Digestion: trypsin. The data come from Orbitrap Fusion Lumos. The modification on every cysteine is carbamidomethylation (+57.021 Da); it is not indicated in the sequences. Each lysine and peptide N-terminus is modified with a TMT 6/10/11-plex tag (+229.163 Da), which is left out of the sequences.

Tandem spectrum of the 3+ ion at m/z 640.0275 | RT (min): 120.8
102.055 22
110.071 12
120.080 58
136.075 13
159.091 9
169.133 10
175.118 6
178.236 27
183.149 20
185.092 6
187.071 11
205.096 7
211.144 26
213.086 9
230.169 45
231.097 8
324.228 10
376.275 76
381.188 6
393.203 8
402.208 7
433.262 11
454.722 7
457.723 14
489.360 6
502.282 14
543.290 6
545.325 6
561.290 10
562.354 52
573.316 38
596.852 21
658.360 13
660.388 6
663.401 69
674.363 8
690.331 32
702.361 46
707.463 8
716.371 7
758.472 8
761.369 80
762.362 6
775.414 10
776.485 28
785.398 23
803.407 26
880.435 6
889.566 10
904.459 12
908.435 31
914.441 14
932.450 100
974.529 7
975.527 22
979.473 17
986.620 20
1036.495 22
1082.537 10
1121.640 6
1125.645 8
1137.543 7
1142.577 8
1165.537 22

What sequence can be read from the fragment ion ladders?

The neutral mass is 1917.061 Da for the 3+ precursor at m/z 640.0275.

For the y series, read from the C-terminus and start from water plus a proton (19.018):
y1 376.275: +357.257 = K(+229.16)
y2 562.354: +186.079 = W
y3 663.401: +101.047 = T
y4 776.485: +113.084 = L/I
y5 889.566: +113.081 = L/I
y6 986.620: +97.054 = P
From: last y ion; to: whole peptide (MH+); difference: 931.45 = a gap of unknown composition

From the N-terminus, the b series, with one proton (1.007) as its origin:
b 502.282: +501.275 = a gap of unknown composition
b 573.316: +71.034 = A
b 702.361: +129.045 = E
b 803.407: +101.046 = T
b 932.450: +129.043 = E
b 1142.577: +210.127 = a gap, perhaps L/I + P

Result: [501.275 Da]AETEPLLTWK, incomplete where a mass is shown. L is written for L/I.

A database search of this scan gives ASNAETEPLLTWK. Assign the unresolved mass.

501.275 Da is [+229.1629]-ASN, whose residues add up to 501.275.
Whole peptide: calculated 1917.061 Da, measured 1917.061.

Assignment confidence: 99%
Ions assigned: {"y1": 376.275, "y2": 562.354, "y3": 663.401, "y4": 776.485, "y5": 889.566, "y6": 986.620, "b3": 502.282, "b4": 573.316, "b5": 702.361, "b6": 803.407, "b7": 932.450, "b9": 1142.577, "y2-NH3": 545.325, "y4-H2O": 758.472, "b6-H2O": 785.398, "b7-H2O": 914.441, "a5": 674.363, "a6": 775.414, "a7": 904.459, "int. PL-CO": 183.149, "int. PL": 211.144, "int. ET-H2O": 213.086, "int. ET": 231.097, "int. PLL": 324.228, "immonium E": 102.055, "immonium W": 159.091, "cleaved tag": 230.169}